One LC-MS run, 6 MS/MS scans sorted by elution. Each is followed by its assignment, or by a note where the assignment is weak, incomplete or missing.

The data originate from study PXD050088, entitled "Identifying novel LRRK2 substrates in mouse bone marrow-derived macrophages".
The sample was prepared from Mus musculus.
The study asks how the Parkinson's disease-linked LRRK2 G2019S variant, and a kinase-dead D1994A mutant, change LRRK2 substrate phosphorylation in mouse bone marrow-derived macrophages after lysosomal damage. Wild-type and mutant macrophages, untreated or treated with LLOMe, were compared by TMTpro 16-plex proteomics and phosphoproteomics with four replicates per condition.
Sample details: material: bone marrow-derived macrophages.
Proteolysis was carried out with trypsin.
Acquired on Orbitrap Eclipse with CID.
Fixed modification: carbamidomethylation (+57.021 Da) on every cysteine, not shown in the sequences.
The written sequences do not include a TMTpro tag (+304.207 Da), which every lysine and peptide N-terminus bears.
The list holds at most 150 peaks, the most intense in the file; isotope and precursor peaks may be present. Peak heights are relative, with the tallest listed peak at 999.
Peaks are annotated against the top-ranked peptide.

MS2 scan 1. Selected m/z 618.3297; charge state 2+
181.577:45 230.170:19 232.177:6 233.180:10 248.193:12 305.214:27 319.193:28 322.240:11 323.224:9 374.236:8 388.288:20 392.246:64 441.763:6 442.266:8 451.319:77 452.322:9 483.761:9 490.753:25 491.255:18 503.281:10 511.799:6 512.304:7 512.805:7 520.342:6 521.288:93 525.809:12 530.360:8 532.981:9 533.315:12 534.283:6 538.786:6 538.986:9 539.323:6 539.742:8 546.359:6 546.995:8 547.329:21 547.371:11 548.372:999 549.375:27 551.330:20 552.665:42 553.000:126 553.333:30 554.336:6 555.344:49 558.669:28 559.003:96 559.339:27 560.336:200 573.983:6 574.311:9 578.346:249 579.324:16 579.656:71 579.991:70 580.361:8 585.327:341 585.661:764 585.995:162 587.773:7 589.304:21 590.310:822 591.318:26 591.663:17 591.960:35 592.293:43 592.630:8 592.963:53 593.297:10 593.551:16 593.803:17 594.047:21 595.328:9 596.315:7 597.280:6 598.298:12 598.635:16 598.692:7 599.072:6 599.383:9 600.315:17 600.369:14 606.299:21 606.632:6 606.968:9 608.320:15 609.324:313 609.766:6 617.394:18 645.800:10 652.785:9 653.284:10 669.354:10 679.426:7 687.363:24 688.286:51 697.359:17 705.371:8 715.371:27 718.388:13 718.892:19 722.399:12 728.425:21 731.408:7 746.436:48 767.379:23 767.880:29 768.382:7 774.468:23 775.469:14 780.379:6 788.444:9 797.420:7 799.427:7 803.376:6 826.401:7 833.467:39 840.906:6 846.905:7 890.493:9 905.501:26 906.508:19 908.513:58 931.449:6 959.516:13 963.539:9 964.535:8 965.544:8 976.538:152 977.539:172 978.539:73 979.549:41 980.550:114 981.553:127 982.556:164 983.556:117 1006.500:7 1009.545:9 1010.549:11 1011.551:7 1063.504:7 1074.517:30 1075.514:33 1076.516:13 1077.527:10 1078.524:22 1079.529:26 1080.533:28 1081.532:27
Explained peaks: no ion series assigned
ID: not identified

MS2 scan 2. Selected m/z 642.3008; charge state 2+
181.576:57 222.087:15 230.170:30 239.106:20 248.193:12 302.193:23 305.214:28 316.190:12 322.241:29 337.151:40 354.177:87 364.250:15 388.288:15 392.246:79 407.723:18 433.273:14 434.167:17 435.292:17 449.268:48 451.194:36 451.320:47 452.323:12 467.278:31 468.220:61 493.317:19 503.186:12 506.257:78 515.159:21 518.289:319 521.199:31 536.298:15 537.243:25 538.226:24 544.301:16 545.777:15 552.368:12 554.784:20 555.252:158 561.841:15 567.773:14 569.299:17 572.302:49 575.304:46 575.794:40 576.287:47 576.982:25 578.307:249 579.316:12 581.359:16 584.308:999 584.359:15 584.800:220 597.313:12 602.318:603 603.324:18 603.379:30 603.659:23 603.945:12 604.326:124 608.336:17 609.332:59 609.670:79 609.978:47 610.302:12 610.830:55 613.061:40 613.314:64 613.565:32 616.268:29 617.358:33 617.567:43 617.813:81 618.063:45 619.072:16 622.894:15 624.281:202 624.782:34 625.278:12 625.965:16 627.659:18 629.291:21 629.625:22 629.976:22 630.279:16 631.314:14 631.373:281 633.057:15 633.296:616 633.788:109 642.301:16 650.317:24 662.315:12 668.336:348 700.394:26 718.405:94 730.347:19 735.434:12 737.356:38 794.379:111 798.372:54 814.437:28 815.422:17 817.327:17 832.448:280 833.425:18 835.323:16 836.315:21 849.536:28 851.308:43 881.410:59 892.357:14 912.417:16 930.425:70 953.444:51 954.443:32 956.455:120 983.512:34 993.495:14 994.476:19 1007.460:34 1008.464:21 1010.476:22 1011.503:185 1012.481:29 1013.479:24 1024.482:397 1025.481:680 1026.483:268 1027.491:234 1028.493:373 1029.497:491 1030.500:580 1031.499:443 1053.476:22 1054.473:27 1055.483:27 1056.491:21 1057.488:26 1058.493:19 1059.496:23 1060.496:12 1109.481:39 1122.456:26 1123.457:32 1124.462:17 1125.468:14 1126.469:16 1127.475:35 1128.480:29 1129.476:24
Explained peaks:
y4 668.336
y6 892.357
b1 392.246
b2 449.268
b3 616.268
b6 1109.481
y5-H3PO4 737.356
y5-H2O 817.327
y6-H3PO4 794.379
b3-H3PO4 518.289
b6-H3PO4 1011.503
b6-H3PO4²⁺ 506.257
a1 364.250
prec-H2O²⁺ 633.296
prec-NH3²⁺ 633.788
prec²⁺ 642.301
intact tag 305.214
ID: SGS(+79.97)RRT(+79.97)R (40%) / none of these (60%)

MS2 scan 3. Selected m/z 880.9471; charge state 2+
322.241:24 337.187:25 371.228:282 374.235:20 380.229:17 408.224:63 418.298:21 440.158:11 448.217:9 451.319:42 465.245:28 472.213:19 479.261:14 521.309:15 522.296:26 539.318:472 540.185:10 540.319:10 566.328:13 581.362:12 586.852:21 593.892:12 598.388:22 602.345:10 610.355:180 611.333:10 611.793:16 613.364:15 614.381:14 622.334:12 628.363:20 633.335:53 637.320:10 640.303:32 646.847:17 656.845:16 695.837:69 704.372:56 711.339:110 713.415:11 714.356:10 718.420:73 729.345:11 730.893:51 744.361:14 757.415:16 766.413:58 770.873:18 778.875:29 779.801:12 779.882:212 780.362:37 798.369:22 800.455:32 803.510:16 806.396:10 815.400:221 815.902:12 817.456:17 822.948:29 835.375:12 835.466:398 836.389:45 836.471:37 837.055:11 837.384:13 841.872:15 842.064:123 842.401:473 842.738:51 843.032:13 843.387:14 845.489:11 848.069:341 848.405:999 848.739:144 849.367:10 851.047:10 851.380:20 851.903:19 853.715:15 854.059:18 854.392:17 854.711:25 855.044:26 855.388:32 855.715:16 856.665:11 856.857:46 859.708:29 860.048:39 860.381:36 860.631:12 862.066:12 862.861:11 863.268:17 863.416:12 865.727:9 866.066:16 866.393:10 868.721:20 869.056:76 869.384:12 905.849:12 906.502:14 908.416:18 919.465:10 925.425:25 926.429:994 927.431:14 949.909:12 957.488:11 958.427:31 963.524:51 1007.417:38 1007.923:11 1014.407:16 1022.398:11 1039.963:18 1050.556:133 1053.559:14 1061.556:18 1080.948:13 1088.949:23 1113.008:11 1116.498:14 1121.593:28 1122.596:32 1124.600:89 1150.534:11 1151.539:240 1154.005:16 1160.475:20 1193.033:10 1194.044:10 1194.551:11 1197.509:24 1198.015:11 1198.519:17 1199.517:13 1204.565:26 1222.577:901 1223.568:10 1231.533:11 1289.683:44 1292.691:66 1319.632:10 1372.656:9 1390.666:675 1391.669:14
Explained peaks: no ion series assigned
ID: no peptide assigned

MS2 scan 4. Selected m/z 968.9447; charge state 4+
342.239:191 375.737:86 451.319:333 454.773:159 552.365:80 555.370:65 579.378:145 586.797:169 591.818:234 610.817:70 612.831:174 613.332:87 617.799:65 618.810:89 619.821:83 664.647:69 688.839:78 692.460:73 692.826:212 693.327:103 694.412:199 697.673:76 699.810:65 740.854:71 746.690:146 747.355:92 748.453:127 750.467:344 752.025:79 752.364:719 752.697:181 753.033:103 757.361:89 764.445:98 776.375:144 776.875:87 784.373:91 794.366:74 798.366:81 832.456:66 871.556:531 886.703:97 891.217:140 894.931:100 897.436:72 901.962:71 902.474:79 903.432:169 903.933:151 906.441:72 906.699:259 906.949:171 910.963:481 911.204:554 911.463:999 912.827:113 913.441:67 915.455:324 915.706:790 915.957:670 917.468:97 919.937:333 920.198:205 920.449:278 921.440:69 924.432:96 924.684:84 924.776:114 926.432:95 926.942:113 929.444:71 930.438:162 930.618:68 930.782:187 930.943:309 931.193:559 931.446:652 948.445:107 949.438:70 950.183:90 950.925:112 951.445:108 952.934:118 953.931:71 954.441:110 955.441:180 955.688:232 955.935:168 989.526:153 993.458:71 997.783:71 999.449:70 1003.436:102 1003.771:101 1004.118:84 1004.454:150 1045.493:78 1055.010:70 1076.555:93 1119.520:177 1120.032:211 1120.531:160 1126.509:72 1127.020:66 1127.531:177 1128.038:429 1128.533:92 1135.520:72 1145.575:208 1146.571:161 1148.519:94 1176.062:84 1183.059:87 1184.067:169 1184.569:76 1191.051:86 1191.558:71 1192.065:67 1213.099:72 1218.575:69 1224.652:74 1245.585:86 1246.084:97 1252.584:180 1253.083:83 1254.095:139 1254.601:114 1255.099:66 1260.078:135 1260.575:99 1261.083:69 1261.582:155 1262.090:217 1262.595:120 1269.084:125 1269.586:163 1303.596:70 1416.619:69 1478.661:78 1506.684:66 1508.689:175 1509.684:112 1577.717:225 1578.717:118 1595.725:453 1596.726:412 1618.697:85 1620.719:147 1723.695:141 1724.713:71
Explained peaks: no ion series assigned
ID: no reliable match

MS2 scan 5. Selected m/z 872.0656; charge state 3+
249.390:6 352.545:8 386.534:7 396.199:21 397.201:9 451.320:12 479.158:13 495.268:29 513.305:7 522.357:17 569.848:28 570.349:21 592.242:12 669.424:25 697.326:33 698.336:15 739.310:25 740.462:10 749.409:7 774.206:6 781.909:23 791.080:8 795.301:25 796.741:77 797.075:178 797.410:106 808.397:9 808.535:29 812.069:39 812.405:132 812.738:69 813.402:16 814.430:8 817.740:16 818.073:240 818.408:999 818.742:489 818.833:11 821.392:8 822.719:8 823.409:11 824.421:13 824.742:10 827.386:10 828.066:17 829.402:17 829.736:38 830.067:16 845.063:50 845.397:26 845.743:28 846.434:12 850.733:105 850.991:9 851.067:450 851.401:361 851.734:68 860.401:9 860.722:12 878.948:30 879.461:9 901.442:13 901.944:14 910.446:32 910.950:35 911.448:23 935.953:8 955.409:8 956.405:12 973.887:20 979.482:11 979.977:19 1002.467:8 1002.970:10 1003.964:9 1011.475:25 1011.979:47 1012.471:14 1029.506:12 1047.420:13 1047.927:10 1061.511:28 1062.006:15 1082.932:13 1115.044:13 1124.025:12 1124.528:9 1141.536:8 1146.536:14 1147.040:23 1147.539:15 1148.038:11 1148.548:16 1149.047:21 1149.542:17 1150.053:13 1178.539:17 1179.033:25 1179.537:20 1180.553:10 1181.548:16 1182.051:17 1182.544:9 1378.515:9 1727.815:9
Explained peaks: no ion series assigned
ID: not identified

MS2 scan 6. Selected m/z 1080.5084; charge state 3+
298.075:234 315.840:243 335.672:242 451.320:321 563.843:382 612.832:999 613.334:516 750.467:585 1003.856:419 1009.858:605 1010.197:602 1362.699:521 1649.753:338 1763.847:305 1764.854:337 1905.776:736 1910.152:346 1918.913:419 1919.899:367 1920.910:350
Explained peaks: no ion series assigned
ID: no confident match